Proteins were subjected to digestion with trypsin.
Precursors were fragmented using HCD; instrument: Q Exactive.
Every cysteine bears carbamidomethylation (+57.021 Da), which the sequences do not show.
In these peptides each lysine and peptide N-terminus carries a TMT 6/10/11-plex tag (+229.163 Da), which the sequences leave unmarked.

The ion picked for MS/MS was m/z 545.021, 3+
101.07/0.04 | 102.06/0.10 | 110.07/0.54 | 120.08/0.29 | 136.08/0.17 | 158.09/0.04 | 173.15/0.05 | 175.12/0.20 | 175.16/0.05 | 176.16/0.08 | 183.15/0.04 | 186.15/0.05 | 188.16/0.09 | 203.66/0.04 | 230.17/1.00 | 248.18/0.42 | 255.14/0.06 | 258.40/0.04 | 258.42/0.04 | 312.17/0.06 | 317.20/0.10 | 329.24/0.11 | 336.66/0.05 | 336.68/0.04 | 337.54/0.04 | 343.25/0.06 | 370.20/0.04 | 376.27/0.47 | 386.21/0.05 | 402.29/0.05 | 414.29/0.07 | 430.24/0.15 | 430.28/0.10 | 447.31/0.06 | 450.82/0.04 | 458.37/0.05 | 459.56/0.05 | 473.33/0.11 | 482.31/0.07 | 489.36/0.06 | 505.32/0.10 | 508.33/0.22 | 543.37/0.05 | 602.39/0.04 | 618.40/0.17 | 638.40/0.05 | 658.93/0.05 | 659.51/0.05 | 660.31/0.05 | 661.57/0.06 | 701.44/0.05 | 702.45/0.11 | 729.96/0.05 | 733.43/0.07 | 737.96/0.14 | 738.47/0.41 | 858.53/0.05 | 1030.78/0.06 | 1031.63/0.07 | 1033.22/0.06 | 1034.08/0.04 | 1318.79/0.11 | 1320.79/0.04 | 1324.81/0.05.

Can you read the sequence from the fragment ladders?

Since the precursor at m/z 545.021 has charge 3+, its neutral mass is 1632.041 Da.

y series read C-terminus first; origin at water plus a proton (19.018):
y1 376.27: +357.25 = K(+229.16)
y2 505.32: +129.05 = E
y3 618.40: +113.08 = L/I
y4 733.43: +115.03 = D
Gap between the last y ion and the whole peptide (MH+): 899.62 = a gap (residues unknown)

Stepping through the b ions from the N-terminus, beginning from a proton (1.007):
b1 317.20: +316.19 = S with the terminal +229.16
b2 430.28: +113.08 = L/I
b3 543.37: +113.09 = L/I

Across the two ladders, b 543.37 to the complement of y 733.43: 357.26 = K(+229.16)

Spectrum assigned to SILKDLEK (calc. 1632.043 Da). The steps do not tell L from I, so the letters chosen there are not shown by the ladders.

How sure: 99%
Fragment annotation: 376.27 y1 | 505.32 y2 | 618.40 y3 | 733.43 y4 | 602.39 y6^2+ | 658.93 y7^2+ | 317.20 b1 | 430.28 b2 | 543.37 b3 | 450.82 b4^2+ | 508.33 b5^2+ | 402.29 a2 | 102.06 imm. E | 230.17 whole tag